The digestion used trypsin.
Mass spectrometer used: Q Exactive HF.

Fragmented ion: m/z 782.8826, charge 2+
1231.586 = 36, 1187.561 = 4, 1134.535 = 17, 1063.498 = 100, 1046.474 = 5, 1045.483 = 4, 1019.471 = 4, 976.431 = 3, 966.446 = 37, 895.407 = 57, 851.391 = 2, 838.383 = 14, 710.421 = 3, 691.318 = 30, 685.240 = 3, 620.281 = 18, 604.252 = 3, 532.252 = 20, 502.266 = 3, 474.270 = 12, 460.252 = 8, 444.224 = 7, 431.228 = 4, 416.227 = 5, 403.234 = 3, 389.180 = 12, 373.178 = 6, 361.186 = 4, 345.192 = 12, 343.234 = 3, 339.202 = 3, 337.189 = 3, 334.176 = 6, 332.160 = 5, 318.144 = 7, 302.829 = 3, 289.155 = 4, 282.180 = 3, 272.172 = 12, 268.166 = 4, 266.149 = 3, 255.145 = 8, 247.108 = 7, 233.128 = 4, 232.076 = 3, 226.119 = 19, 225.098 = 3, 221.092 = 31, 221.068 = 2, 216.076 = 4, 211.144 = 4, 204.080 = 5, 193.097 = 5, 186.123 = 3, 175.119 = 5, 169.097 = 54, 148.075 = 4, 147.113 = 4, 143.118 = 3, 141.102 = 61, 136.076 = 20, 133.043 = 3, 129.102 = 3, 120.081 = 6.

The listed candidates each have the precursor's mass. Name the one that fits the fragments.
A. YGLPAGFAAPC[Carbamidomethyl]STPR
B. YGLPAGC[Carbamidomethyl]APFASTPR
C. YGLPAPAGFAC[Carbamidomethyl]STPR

C fits best. Tally of matched b and y ions: 12 for A, 11 for B and 16 for C.

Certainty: confident
Identified fragments: 120.081 [immonium F], 133.043 [immonium C(cam)], 136.076 [immonium Y], 141.102 [PA-CO internal], 169.097 [PA internal], 175.119 [y1], 193.097 [a2], 204.080 [AC[Carbamidomethyl]-CO internal], 211.144 [LP internal], 221.092 [b2], 226.119 [PAG internal], 232.076 [AC[Carbamidomethyl] internal], 255.145 [y2-NH3], 266.149 [PAP internal], 268.166 [GLP internal], 272.172 [y2], 282.180 [LPA internal], 334.176 [b3], 337.189 [PAPA internal], 339.202 [GLPA internal], 403.234 [a4], 431.228 [b4], 444.224 [PAGFA internal], 460.252 [y4], 474.270 [a5], 502.266 [b5], 532.252 [y10^2+], 604.252 [PAGFAC[Carbamidomethyl] internal], 620.281 [y5], 691.318 [y6], 838.383 [y7], 895.407 [y8], 966.446 [y9], 1045.483 [y10-H2O], 1046.474 [y10-NH3], 1063.498 [y10], 1134.535 [y11], 1231.586 [y12]